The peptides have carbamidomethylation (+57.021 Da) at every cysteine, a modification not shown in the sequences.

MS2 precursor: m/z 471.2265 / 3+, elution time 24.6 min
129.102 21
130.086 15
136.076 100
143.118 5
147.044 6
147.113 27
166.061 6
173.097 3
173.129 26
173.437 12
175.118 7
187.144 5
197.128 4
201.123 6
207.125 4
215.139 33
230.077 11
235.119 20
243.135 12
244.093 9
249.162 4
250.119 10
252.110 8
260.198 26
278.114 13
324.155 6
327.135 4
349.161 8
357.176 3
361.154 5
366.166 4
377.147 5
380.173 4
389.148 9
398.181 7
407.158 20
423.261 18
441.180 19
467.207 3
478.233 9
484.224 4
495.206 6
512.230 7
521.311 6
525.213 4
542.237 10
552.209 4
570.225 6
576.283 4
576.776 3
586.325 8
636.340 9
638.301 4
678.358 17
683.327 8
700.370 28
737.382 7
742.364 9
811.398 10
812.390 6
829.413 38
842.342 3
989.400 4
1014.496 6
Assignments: 147.113 is y1+, 260.198 is y2+, 521.311 is y4+, 636.340 is y5+, 737.382 is y6+, 1014.496 is y8+, 576.283 is y9++, 398.181 is b3+, 512.230 is b4+, 129.102 is y1-H2O+, 130.086 is y1-NH3+, 380.173 is b3-H2O+, 495.206 is b4-NH3+, 377.147 is int DNF, 136.076 is imm. Y
Proposed peptides:
1. YPHNYTDNFIK, probability 99%
Modifications: none
Molecular formula: C66H90N16O19
Theoretical neutral mass: 1410.6568 Da
Share of listed intensity explained: 34%
Bond coverage: 8 of 10
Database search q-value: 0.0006
Organism: Fusobacterium nucleatum
Precursor neutral mass: 1410.658 Da

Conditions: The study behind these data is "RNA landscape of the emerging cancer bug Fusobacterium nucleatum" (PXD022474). Sample species: Fusobacterium nucleatum subsp. nucleatum ATCC 23726. Sample conditions: strain: ATCC 23726. Digested with trypsin. Spectra were acquired by HCD fragmentation; the instrument was Orbitrap Fusion.